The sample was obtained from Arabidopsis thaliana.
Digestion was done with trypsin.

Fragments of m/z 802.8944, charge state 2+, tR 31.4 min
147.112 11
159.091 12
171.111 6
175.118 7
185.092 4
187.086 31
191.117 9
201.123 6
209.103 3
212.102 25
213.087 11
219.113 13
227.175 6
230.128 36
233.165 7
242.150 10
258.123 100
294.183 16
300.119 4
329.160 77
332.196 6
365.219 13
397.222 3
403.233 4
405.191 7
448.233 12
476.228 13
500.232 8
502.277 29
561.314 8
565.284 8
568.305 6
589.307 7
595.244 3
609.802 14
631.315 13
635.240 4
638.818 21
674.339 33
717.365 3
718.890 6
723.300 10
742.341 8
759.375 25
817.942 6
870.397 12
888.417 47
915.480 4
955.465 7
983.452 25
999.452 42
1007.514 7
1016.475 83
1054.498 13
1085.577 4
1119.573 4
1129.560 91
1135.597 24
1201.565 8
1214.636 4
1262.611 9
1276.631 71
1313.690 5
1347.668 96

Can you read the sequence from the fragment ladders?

Precursor m/z = 802.8944, charge = 2+, neutral mass = 1603.774 Da.

y series, C-terminal residue first, counted from water plus a proton (19.018):
y1 147.112: +128.094 = K
y2 294.183: +147.071 = F
y3 365.219: +71.036 = A
y4 502.277: +137.058 = H
y5 631.315: +129.038 = E
y6 759.375: +128.060 = Q
y7 888.417: +129.042 = E
y8 1016.475: +128.058 = Q
y9 1129.560: +113.085 = L/I
y10 1276.631: +147.071 = F
y11 1347.668: +71.037 = A
Step from the final y ion to the whole peptide (MH+): 257.11 = a mass that would fit A + W, or E + Q

b ladder as read from the N-terminus, with a proton (1.007) as the base:
b2 258.123: +257.116 = a mass that would fit A + W, or E + Q
b3 329.160: +71.037 = A
b4 476.228: +147.068 = F
b5 589.307: +113.079 = L/I
b6 717.365: +128.058 = Q

Putting the steps together: <257.116>AFLQEQEHAFK. This is not a full sequence. Any L could be I.

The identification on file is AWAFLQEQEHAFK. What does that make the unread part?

257.116: AW, 257.116 by calculation
The peptide's calculated mass is 1603.778 Da.

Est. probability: 0.99
Annotation:
| m/z | ion |
|---|---|
| 147.11 | y1 |
| 159.09 | immonium W |
| 191.12 | internal AF-CO |
| 209.10 | internal HA |
| 219.11 | internal AF |
| 230.13 | a2 |
| 242.15 | internal LQ |
| 258.12 | b2 |
| 294.18 | y2 |
| 329.16 | b3 |
| 332.20 | internal AFL |
| 365.22 | y3 |
| 405.19 | internal WAF |
| 448.23 | a4 |
| 476.23 | b4 |
| 500.23 | y8-NH3++ |
| 502.28 | y4 |
| 561.31 | a5 |
| 565.28 | y9++ |
| 589.31 | b5 |
| 631.32 | y5 |
| 638.82 | y10++ |
| 674.34 | y11++ |
| 717.37 | b6 |
| 742.34 | y6-NH3 |
| 759.38 | y6 |
| 870.40 | y7-H2O |
| 888.42 | y7 |
| 999.45 | y8-NH3 |
| 1016.48 | y8 |
| 1129.56 | y9 |
| 1276.63 | y10 |
| 1347.67 | y11 |